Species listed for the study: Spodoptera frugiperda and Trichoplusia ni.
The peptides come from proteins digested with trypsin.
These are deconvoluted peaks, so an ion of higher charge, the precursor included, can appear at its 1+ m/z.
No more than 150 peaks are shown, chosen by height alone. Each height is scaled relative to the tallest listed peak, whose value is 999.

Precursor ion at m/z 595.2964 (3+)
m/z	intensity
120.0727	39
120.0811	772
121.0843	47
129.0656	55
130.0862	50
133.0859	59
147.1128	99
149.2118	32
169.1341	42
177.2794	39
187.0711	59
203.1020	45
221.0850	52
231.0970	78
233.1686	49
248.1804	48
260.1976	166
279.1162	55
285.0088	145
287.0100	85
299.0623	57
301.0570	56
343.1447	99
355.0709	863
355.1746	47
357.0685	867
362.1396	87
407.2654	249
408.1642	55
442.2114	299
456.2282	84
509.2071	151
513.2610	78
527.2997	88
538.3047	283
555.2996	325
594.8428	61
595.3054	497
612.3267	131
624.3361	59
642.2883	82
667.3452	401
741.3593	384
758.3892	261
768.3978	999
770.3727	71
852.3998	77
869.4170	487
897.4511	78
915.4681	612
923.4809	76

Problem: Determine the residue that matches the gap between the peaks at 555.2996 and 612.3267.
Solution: gap=57.0271; residue=glycine (G); residue mass=57.0215

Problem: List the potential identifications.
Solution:
1. VPMNIGEQFTEMFIK 0.98

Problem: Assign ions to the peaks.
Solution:
- 120.0811: imm F
- 121.0843: imm F M+1
- 130.0862: y1-NH3
- 147.1128: y1
- 169.1341: a2
- 187.0711: int. GE
- 203.1020: int. TE-CO
- 231.0970: int. TE
- 260.1976: y2
- 279.1162: int. MF
- 343.1447: int. PMN
- 362.1396: int. TEM
- 407.2654: y3
- 442.2114: b4
- 456.2282: int. PMNI
- 509.2071: int. FTEM
- 513.2610: y8-H2O(2+)
- 527.2997: a5
- 538.3047: y4
- 555.2996: b5
- 612.3267: b6
- 642.2883: int. PMNIGE
- 667.3452: y5
- 741.3593: b7
- 768.3978: y6
- 852.3998: b8-NH3
- 869.4170: b8
- 897.4511: y7-H2O
- 915.4681: y7

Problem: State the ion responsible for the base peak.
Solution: Ion: y6. m/z: 768.3978. Corresponds to the last 6 residues (TEMFIK), charge 1+.

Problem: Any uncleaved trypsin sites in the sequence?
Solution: Missed cleavages: none.

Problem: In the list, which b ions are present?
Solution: b4, b5, b6, b7 and b8.